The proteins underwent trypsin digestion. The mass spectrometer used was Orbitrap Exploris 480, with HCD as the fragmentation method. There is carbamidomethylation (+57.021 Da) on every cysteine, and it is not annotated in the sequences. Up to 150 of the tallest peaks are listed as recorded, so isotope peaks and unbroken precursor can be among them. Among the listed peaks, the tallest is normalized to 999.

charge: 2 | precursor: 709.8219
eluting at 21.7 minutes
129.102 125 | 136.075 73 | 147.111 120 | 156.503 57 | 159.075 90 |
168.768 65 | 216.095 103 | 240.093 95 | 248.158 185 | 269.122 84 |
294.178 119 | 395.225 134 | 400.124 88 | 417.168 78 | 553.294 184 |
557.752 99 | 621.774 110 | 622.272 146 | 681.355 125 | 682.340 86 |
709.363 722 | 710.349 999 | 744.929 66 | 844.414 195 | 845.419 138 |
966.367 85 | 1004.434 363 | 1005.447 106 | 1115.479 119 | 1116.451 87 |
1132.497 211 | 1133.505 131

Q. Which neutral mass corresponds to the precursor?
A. 1417.629 Da, found by subtracting 1.00728 from the m/z and multiplying the difference by 2.

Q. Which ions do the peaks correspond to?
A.
1004.434: y8
1132.497: y9
844.414: y7
248.158: y2
553.294: y5
622.272: y10-NH3++
845.419: y7 M+1
395.225: y3
1133.505: y9 M+1
129.102: y1-H2O
681.355: y6
147.111: y1
1115.479: y9-NH3
621.774: y10-H2O++
216.095: internal-SQ
557.752: y9-H2O++
159.075: b2
269.122: b3-H2O
136.075: imm Y

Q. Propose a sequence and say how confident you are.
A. ASQQCYQSAFTK
How sure: confident, 99%
Other possibilities: nothing close

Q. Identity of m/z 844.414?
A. m/z 844.414 corresponds to y7, i.e. the last 7 residues (YQSAFTK), charge 1+.

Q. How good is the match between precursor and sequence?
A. The expected m/z is 709.8221, making the error -0.3 ppm.

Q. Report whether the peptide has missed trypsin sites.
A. There are none.

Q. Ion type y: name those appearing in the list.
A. y1, y2, y3, y5, y6, y7, y8 and y9.